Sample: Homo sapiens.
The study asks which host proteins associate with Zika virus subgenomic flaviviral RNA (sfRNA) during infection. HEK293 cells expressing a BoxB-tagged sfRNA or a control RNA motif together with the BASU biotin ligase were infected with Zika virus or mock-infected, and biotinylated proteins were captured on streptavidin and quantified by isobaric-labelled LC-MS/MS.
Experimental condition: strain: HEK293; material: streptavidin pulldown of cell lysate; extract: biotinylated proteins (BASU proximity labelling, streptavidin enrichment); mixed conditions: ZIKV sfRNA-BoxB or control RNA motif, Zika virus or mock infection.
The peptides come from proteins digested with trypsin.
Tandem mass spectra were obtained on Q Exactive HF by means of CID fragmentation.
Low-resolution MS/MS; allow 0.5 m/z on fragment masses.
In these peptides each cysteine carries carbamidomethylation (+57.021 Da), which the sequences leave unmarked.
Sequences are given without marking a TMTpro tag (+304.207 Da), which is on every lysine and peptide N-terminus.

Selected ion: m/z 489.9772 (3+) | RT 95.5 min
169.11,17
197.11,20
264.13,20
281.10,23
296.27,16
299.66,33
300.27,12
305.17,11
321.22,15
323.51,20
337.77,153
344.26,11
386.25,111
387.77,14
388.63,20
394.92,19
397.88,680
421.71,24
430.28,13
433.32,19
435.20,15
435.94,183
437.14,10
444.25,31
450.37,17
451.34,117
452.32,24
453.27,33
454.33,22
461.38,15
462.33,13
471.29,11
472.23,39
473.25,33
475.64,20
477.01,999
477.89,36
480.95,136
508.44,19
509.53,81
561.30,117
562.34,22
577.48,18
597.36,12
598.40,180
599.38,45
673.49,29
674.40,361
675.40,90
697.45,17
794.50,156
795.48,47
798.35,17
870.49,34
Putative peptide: QQLPVFK
Estimated confidence: firm
Lower-ranked matches: none found
Molecular formula: C57[13C]14H116N12[15N]4O16
Theoretical neutral mass: 1466.9106 Da
Bonds covered: 5 of 6
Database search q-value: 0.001
Residues the ladder does not order: Q1-Q2
Matched peaks: y2²⁺ (299.66); b3²⁺ (337.77); b4²⁺ (386.25); y4²⁺ (397.88); b5²⁺ (435.94); y1 (451.34); y1 isotope (452.32); b6²⁺ (509.53); b2 (561.30); b2 isotope (562.34); y2 (598.40); y2 isotope (599.38); b3 (674.40); b3 isotope (675.40); y4 (794.50); y4 isotope (795.48); b5 (870.49)